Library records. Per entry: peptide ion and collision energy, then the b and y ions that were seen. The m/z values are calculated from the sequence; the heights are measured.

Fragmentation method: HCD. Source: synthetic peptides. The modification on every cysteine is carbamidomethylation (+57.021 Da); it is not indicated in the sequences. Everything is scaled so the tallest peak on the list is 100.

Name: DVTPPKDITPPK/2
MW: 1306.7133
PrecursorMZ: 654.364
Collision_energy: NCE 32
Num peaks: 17
147.113 3 y1
215.103 34 b2
244.166 20 y2
316.150 14 b3
341.218 71 y3
442.266 4 y4
448.266 10 y8++
496.792 100 y9++
547.316 24 y10++
596.850 1 y11++
670.377 4 y6
798.472 3 y7
866.462 5 b8
895.525 24 y8
967.509 14 b9
992.578 52 y9
1093.625 8 y10

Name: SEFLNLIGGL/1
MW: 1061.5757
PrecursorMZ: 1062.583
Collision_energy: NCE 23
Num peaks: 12
359.229 5 y4
364.150 7 b3
472.313 11 y5
477.234 9 b4
586.356 15 y6
591.277 23 b5
699.440 4 y7
704.361 100 b6
817.445 66 b7
846.508 10 y8
874.467 18 b8
931.488 40 b9

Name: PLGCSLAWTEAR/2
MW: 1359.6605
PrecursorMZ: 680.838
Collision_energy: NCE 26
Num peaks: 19
175.119 7 y1
211.144 34 b2
246.156 17 y2
268.166 14 b3
375.199 7 y3
428.196 14 b4
476.246 21 y4
515.228 7 b5
628.312 7 b6
632.311 7 y11++
662.326 34 y5
699.349 10 b7
733.363 45 y6
846.447 17 y7
885.429 3 b8
933.479 31 y8
1093.510 14 y9
1150.531 100 y10
1263.615 14 y11

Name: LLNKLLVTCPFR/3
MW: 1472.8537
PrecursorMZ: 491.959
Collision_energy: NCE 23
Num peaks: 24
175.119 3 y1
210.124 9 y3++
227.175 24 b2
290.139 8 y4++
340.663 28 y5++
348.244 6 b6++
390.197 8 y6++
397.779 7 b7++
419.240 74 y3
448.302 6 b8++
469.313 9 b4
528.318 3 b9++
567.329 6 y9++
579.271 41 y4
582.397 12 b5
624.350 100 y10++
680.318 76 y5
680.892 37 y11++
695.481 36 b6
779.387 17 y6
794.550 26 b7
892.471 8 y7
895.598 6 b8
1005.555 6 y8

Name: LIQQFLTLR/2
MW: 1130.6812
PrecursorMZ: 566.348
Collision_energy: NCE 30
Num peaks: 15
175.119 10 y1
227.175 26 b2
288.203 10 y2
325.205 3 y5++
355.234 12 b3
389.251 36 y3
453.264 9 y7++
483.293 3 b4
502.335 29 y4
509.806 3 y8++
630.361 2 b5
649.403 46 y5
777.462 59 y6
905.520 100 y7
1018.604 5 y8

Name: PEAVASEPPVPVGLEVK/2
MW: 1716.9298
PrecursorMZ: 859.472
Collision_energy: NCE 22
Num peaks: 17
227.103 2 b2
246.181 3 y2
298.140 7 b3
375.224 2 y3
397.208 14 b4
468.245 14 b5
545.329 3 y5
555.277 7 b6
684.320 62 b7
741.451 15 y7
781.373 2 b8
937.572 3 y9
977.494 10 b10
1034.625 100 y10
1163.667 8 y11
1250.699 15 y12
1321.736 12 y13